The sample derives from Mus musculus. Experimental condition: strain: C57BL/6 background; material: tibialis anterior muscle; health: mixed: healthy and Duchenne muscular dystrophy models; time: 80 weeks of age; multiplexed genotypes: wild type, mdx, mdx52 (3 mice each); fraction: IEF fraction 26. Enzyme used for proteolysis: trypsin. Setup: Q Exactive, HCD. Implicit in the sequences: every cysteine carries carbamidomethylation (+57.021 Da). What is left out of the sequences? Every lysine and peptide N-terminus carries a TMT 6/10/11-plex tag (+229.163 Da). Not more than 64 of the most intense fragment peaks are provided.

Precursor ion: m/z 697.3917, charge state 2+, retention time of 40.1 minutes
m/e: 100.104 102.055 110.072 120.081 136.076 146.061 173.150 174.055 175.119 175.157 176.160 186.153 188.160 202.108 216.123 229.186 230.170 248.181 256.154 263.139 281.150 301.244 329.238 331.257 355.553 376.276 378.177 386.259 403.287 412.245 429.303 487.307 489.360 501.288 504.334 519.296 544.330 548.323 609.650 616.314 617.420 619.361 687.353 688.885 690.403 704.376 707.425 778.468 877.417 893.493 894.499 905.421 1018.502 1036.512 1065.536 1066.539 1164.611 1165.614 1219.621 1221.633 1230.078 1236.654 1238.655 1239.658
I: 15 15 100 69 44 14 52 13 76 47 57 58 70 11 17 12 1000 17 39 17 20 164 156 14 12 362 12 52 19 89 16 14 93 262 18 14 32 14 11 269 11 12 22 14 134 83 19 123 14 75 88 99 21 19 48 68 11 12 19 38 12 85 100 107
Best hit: VGDDAW[Dioxidation]IK, fairly high
PTMs: dioxidation on W6
Monoisotopic mass: 1392.7655 Da
Explained intensity: 63%
Bonds covered: 7 of 7
Protein's organism: Mus musculus
Order not shown by the fragments: none
Peak labels: y1 376.276, y2 489.360, y3 707.425, y4 778.468, y5 893.493, y7 1065.536, b1 329.238, b2 386.259, b3 501.288, b4 616.314, b5 687.353, b6 905.421, b7 1018.502, y3-NH3 690.403, a1 301.244, whole tag 230.170